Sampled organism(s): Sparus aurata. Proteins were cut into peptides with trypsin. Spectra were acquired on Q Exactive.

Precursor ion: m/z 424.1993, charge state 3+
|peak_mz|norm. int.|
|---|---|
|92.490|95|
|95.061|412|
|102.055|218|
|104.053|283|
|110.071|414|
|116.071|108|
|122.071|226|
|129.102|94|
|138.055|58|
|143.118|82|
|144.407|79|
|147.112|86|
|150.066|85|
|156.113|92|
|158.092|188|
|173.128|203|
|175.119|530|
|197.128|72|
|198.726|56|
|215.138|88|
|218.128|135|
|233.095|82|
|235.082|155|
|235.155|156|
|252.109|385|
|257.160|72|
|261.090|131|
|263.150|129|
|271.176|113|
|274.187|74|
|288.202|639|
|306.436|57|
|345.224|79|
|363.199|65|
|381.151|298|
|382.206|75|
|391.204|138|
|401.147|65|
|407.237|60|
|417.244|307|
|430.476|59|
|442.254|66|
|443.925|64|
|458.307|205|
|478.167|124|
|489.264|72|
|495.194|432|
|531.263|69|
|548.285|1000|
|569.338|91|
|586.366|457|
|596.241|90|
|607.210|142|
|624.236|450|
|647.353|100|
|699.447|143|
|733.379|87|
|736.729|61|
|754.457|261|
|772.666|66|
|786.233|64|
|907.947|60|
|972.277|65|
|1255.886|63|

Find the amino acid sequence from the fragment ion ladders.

The precursor ion (m/z 424.1993, charge 3+) has a neutral mass of 1269.576 Da.

y series, C-terminal residue first, counted from water plus a proton (19.018):
y1 175.119: +156.101 = R
y2 288.202: +113.083 = L/I
y3 417.244: +129.042 = E
y4 548.285: +131.041 = M
y5 647.353: +99.068 = V
Delta (MH+ - last y): 623.23 = an unresolved gap

For the b series, read from the N-terminus and start from a proton (1.007):
b2 252.109: +251.102 = tentatively H + N, order unknown
b3 381.151: +129.042 = E
b4 495.194: +114.043 = N
b5 624.236: +129.042 = E

Reading, N- to C-terminus: [gap 251.102]ENEVMELR (unresolved stretches are given as masses). Read L as L or I.

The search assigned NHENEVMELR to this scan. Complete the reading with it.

- NH: calculated 251.102, observed 251.102
The peptide's calculated mass is 1269.577 Da.

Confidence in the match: secure
Annotated peaks: [(175.119, "y1"), (288.202, "y2"), (417.244, "y3"), (548.285, "y4"), (647.353, "y5"), (252.109, "b2"), (381.151, "b3"), (495.194, "b4"), (624.236, "b5"), (158.092, "y1-NH3"), (271.176, "y2-NH3"), (531.263, "y4-NH3"), (235.082, "b2-NH3"), (478.167, "b4-NH3"), (607.210, "b5-NH3"), (596.241, "a5"), (233.095, "int ME-CO"), (261.090, "int ME"), (102.055, "imm(E)"), (104.053, "imm(M)"), (110.071, "imm(H)")]